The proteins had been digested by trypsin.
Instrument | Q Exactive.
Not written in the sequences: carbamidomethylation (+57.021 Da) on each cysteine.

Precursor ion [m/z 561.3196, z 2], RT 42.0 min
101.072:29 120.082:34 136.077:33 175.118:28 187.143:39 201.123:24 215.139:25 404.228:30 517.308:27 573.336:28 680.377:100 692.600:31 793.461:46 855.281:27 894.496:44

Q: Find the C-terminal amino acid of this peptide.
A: Arginine (R).

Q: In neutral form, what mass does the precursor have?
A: 1120.625 Da; that is (m/z − 1.00728) times 2.

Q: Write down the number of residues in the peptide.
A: Peptide length = 11 residues.

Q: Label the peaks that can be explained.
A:
680.377 y6
793.461 y7
894.496 y8
187.143 internal TL-28
136.077 imm. Y
404.228 y4
101.072 a2
175.118 y1
517.308 y5
215.139 internal TL
201.123 internal VT

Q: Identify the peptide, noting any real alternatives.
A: AGVTLYLTGAR, probability 99%

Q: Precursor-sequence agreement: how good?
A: Error in ppm: +0.5 (calculated m/z 561.3193).